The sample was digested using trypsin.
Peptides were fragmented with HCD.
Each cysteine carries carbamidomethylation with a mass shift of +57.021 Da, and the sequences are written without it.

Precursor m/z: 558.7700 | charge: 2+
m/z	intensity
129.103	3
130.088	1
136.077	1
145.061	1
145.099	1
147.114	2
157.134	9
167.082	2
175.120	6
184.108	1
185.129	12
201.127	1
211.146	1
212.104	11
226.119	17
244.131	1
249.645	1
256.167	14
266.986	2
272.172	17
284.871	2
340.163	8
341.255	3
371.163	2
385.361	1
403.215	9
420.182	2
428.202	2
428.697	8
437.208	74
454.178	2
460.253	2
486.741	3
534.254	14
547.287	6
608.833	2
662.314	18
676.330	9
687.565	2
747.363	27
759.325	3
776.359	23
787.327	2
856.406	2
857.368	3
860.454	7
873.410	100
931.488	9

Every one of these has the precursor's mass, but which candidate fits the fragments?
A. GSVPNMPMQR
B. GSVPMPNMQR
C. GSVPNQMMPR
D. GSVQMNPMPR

C, namely GSVPNQMMPR.

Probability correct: 99%
Peak assignments: 175.12 y1; 272.17 y2; 403.22 y3; 534.25 y4; 662.31 y5; 776.36 y6; 873.41 y7; 437.21 y7++; 486.74 y8++; 145.06 b2; 244.13 b3; 759.33 y6-NH3; 428.70 y7-NH3++; 226.12 b3-H2O; 184.11 internal-PN-CO; 212.10 internal-PN; 340.16 internal-PNQ